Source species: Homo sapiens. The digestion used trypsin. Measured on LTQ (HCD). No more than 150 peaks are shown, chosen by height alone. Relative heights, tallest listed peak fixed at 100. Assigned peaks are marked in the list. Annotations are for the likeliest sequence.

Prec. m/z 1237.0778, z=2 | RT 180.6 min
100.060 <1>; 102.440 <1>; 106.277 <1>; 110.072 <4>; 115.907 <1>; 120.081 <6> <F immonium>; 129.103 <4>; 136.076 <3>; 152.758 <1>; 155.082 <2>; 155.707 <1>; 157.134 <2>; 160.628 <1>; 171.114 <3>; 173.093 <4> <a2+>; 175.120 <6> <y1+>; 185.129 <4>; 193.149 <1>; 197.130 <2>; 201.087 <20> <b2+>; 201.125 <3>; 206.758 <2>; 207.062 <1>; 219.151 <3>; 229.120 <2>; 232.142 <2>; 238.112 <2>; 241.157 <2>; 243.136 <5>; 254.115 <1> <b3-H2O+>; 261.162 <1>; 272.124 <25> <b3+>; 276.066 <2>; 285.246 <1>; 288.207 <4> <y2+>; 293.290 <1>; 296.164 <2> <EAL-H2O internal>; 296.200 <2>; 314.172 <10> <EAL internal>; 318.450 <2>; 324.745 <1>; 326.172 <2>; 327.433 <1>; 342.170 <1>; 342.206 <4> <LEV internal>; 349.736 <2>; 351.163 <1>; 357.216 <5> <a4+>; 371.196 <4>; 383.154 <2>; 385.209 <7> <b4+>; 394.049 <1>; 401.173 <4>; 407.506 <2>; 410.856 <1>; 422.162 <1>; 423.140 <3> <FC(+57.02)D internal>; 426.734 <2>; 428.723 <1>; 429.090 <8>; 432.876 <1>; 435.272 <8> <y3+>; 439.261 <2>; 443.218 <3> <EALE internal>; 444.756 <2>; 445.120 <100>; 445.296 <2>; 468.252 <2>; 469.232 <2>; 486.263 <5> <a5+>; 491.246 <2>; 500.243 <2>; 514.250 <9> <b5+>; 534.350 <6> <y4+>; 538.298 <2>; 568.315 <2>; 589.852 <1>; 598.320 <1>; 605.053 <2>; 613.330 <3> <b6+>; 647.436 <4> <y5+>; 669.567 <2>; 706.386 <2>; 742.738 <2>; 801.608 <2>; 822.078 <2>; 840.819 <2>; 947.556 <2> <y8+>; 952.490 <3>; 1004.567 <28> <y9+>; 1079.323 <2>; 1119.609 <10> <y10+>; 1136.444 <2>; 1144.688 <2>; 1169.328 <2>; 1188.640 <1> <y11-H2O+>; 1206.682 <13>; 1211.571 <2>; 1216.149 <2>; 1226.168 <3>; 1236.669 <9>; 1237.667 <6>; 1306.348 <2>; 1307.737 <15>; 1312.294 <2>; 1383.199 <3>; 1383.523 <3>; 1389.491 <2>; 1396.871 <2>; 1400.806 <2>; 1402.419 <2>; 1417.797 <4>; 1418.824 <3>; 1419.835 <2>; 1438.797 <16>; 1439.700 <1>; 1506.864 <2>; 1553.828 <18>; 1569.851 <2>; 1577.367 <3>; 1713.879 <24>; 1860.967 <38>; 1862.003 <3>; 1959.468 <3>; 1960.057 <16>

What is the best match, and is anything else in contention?
AEALEVFC(+57.02)DMTSDGGGWIVFLR
Reliability: near certain, 99%

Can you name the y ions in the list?
y1, y2, y3, y4, y5, y8, y9 and y10.

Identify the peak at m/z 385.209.
Ion: b4+. m/z: 385.209. Corresponds to the first 4 residues (AEAL), charge 1+.

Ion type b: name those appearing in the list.
b2, b3, b4, b5 and b6.